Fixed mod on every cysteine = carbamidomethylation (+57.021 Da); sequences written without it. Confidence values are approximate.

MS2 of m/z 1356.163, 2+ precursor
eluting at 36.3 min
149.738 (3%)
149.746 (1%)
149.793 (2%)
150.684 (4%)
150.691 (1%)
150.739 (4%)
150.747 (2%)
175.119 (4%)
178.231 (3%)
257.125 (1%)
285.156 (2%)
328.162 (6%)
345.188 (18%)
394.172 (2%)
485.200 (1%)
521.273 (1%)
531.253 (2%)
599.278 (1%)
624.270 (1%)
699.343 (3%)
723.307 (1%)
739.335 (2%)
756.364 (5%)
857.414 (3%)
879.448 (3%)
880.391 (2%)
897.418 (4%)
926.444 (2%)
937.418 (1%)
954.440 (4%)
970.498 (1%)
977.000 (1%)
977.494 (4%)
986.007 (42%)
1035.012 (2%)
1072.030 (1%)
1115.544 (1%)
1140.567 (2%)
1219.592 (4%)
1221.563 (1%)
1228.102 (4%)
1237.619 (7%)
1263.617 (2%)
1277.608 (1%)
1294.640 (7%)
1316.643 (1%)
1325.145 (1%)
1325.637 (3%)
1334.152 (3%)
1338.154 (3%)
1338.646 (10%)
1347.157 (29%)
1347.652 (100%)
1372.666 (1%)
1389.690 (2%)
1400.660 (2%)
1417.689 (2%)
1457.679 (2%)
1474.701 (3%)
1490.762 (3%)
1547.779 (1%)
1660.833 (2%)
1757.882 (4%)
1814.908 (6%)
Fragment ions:
175.119	y1
257.125	b3
328.162	y3-NH3
345.188	y3
394.172	b5-NH3
485.200	internal PGASGD
521.273	internal PP(ox)GPVG
531.253	y5
699.343	y7
723.307	b9-H2O
739.335	y8-NH3
756.364	y8
857.414	y9
879.448	y19(2+)
880.391	b10-NH3
897.418	b10
926.444	a11
937.418	b11-NH3
954.440	b11
970.498	y10
977.000	y21-H2O(2+)
977.494	y21-NH3(2+)
986.007	y21(2+)
1035.012	y22-NH3(2+)
1072.030	y23(2+)
1115.544	y24(2+)
1140.567	y12
1221.563	b14
1228.102	y27(2+)
1237.619	y13
1263.617	y28(2+)
1277.608	y14-NH3
1294.640	y14
1347.157	p-H2O(2+)
1347.652	p-NH3(2+)
1389.690	a16
1400.660	b16-NH3
1417.689	b16
1457.679	b17-NH3
1474.701	b17
1490.762	y16
1547.779	y17
1660.833	y18
1757.882	y19
1814.908	y20
Possible peptides:
1. QGAPGASGDRGPP(ox)GPVGPP(ox)GLTGPAGEP(ox)GR (more likely than not, 75%)
Neutral mass: 2710.311 Da

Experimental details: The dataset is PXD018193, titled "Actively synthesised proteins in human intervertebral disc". The specimen is from Homo sapiens. Sample conditions: material: nucleus pulposus; clinical group: adolescent idiopathic scoliosis (young, non-degenerated); treatment: ex vivo explant culture with heavy arginine and lysine in hypoxia (1% oxygen); time: 7 days; medium: arginine- and lysine-free alpha-MEM with 10% dialysed FBS, Arg6 and Lys4. The sample was digested using trypsin. For these measurements the instrument was Orbitrap Fusion Lumos and fragmentation was done by HCD.